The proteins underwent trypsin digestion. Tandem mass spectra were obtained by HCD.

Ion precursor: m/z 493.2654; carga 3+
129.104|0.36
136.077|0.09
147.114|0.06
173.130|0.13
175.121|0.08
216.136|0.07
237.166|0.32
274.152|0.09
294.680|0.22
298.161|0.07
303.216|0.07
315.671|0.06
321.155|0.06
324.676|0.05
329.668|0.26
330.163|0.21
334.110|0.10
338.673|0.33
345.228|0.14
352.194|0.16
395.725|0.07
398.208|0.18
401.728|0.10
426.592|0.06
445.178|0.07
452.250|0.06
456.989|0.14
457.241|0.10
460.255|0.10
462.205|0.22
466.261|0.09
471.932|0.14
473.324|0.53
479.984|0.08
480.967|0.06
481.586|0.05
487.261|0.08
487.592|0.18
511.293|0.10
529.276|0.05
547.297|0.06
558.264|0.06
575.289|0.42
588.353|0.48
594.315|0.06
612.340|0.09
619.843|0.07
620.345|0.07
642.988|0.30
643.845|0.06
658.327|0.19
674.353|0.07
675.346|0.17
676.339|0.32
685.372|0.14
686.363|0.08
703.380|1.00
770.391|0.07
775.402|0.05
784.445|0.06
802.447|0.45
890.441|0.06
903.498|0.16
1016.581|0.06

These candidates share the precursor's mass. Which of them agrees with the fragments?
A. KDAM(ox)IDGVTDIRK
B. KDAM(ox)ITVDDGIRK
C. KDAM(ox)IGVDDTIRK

Answer: B

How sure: firm, 99%
Peak identities: 147.114 [y1], 303.216 [y2], 473.324 [y4], 237.166 [y4++], 588.353 [y5], 294.680 [y5++], 703.380 [y6], 352.194 [y6++], 802.447 [y7], 401.728 [y7++], 903.498 [y8], 452.250 [y8++], 1016.581 [y9], 675.346 [y12++], 462.205 [b4], 575.289 [b5], 676.339 [b6], 338.673 [b6++], 775.402 [b7], 890.441 [b8], 129.104 [y1-H2O], 685.372 [y6-H2O], 784.445 [y7-H2O], 398.208 [b4-CH4SO], 445.178 [b4-NH3], 511.293 [b5-CH4SO], 558.264 [b5-NH3], 612.340 [b6-CH4SO], 658.327 [b6-H2O], 329.668 [b6-H2O++], 330.163 [b6-NH3++], 216.136 [a2], 547.297 [a5], 471.932 [p-CH4SO+++], 487.261 [p-H2O+++], 487.592 [p-NH3+++], 334.110 [internal DAM(ox)]